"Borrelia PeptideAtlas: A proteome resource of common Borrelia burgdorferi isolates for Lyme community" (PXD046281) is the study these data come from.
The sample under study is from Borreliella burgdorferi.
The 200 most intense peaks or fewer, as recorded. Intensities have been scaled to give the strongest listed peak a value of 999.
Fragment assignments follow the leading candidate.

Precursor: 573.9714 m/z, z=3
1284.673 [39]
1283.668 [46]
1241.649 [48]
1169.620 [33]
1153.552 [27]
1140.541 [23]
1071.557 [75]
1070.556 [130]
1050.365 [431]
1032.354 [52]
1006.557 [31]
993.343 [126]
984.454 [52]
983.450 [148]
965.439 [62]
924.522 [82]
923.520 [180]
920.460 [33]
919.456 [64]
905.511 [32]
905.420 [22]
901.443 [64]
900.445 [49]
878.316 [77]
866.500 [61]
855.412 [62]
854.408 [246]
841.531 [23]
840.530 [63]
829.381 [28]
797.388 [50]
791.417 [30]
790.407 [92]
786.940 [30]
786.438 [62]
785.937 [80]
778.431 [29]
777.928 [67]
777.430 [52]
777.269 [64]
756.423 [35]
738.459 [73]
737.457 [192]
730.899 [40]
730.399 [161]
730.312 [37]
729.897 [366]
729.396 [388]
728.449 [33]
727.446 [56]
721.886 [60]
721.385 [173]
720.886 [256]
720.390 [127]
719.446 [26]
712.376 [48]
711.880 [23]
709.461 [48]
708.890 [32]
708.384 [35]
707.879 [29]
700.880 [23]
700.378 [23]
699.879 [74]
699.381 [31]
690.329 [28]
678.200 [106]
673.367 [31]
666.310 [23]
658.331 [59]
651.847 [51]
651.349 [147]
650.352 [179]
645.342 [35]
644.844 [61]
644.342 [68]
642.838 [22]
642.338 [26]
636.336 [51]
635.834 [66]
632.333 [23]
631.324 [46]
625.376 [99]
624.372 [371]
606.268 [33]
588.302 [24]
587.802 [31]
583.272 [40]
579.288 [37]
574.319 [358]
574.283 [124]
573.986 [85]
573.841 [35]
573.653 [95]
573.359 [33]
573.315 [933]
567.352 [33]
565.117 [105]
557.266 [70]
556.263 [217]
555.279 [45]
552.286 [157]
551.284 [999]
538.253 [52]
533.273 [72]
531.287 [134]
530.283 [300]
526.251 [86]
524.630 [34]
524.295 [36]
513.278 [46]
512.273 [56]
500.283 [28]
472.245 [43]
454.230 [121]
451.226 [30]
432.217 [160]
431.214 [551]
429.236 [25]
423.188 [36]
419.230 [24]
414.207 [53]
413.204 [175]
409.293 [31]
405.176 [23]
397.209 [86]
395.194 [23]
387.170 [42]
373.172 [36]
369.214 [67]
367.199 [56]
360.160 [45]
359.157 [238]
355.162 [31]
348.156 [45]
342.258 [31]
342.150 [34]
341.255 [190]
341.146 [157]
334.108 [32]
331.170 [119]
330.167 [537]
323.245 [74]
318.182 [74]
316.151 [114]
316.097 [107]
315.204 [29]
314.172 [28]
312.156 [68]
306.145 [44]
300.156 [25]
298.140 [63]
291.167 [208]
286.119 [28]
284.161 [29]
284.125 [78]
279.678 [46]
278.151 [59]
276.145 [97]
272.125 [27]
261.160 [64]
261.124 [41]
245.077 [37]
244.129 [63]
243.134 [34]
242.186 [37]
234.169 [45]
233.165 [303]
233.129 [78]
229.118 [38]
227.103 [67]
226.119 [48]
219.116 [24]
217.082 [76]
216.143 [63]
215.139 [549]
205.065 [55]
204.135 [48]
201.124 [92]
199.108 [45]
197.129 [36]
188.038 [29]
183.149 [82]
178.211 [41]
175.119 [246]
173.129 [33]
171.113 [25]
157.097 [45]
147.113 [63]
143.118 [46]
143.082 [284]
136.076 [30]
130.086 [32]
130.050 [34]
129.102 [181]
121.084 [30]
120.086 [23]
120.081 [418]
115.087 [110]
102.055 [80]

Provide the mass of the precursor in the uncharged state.
1718.892 Da, from (m/z − 1.00728) × 3.

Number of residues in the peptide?
16 residues long.

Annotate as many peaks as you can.
  147.113 y1
  204.135 y2
  291.167 y3
  454.230 y4
  551.284 y5
  276.145 y5++
  650.352 y6
  797.388 y7
  854.408 y8
  983.450 y9
  1153.552 y11
  690.329 y13++
  242.186 b2
  341.255 b3
  567.352 b5
  624.372 b6
  737.457 b7
  866.500 b8
  923.520 b9
  1070.556 b10
  1169.620 b11
  129.102 y1-H2O
  130.086 y1-NH3
  533.273 y5-H2O
  790.407 y8-CH4SO
  919.456 y9-CH4SO
  965.439 y9-H2O
  658.331 y13-CH4SO++
  323.245 b3-H2O
  719.446 b7-H2O
  905.511 b9-H2O
  1006.557 b10-CH4SO
  709.461 a7
  284.125 int PEG
  300.156 int EGI
  316.097 int EGM(+15.99)-H2O
  334.108 int EGM(+15.99)
  348.156 int PYS
  397.209 int PEGI
  405.176 int PYSG
  526.251 int PEGIE
  583.272 int PEGIEG
  102.055 immonium E
  136.076 immonium Y
  342.258 b3 M+1
  552.286 y5 M+1
  625.376 b6 M+1
  651.349 y6 M+1
  738.459 b7 M+1
  791.417 y8-CH4SO M+1
  855.412 y8 M+1
  920.460 y9-CH4SO M+1
  924.522 b9 M+1
  984.454 y9 M+1
  1071.557 b10 M+1

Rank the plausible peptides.
KLVPEGIEGM(+15.99)VPYSGK [99%]

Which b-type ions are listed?
b2, b3, b5, b6, b7, b8, b9, b10 and b11.

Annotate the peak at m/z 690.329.
m/z 690.329 is assigned as y13++, that is, the last 13 residues (PEGIEGMVPYSGK), charge 2+.